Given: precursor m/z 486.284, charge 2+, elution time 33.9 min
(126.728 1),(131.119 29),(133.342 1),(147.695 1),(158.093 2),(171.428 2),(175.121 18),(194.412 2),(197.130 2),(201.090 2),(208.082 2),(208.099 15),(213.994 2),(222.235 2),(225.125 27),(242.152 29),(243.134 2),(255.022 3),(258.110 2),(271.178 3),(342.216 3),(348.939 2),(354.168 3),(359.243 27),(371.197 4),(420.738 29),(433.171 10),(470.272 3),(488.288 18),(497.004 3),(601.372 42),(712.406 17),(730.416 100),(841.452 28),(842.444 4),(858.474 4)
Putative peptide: LQQ(+0.98)LEALR
Assignment confidence: 99%
Elemental formula: C42H74N12O14
Calculated monoisotopic mass: 970.5447 Da
Residues whose order the peaks leave open: A6-L7
Peak annotations:
ion	m/z
y6	730.42
y5	601.37
b2	242.15
y7-H2O++	420.74
y7-NH3	841.45
y3	359.24
b2-NH3	225.13
y1	175.12
y4	488.29
y6-H2O	712.41
y7	858.47
b3	371.20
b3-NH3	354.17
y2-NH3	271.18
y3-NH3	342.22
y4-H2O	470.27
internal QQ(+0.98)	258.11
internal Q(+0.98)L	243.13
internal EA	201.09
y1-NH3	158.09

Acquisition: The biological material was derived from Homo sapiens. The enzyme used for digestion was trypsin. Tandem mass spectra were obtained by HCD.